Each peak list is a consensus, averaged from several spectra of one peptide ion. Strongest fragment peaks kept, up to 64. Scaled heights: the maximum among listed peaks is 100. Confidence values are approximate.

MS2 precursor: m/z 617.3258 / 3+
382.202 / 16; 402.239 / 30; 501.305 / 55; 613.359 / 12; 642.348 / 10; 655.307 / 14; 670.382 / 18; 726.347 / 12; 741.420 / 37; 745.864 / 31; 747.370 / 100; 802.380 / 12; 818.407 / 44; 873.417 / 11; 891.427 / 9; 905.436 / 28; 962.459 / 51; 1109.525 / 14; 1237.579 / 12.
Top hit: LVFPGVGAFGSAMDVLNR (high, 99%)
Modifications: none; Formula: C84H132N22O23S; Calculated monoisotopic mass: 1848.9556 Da; Backbone bonds with an ion: 10 of 17; Order not fixed by the main ion series: L1-F3, P4-V6, M13-D14, L16-R18
Peaks accounted for: y3 +LNR (402.239), y4 +V (501.305), y6 +MD (747.370), y7 +A (818.407), y8 +S (905.436), y9 +G (962.459), y10 +F (1109.525), y12 +GA (1237.579), y15^2+ +PGV (745.864), b6 (613.359), b7 +G (670.382), b8 +A (741.420), int PGVGA (382.202)

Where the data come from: Sample origin: Zea mays. The data were collected using CID fragmentation.